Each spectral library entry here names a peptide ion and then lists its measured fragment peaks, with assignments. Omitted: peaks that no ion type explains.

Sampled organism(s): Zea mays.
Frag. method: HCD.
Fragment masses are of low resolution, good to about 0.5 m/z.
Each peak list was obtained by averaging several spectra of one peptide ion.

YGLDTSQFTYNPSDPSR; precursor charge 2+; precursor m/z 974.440
658.4	100	y6
659.4	26	y6 isotope
894.5	5	b8-H2O
935.5	39	y8
936.5	17	y8 isotope
1036.5	57	y9
1037.5	28	y9 isotope
1183.6	58	y10
1184.6	32	y10 isotope
1293.7	4	y11-H2O
1294.7	15	y11-NH3
1311.7	20	y11
1398.7	36	y12
1399.7	23	y12 isotope
1499.8	15	y13
1500.8	12	y13 isotope
1614.8	10	y14
How sure: 99%

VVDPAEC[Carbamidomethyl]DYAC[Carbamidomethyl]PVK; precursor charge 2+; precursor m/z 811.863
171.1	69	a2
314.2	24	b3
485.4	6	y4-H2O
503.3	26	y4
504.3	10	y4 isotope
655.6	100	y11 2+
737.5	29	y6
738.5	9	y6 isotope
852.5	26	y7
995.6	4	y8-NH3
1012.5	60	y8
1013.5	24	y8 isotope
1123.5	10	y9-H2O
1124.6	5	y9-H2O isotope
1141.5	54	y9
1142.5	28	y9 isotope
1212.6	36	y10
1213.7	16	y10 isotope
1309.6	59	y11
1310.6	35	y11 isotope
1424.7	28	y12
1425.7	17	y12 isotope
How sure: 99%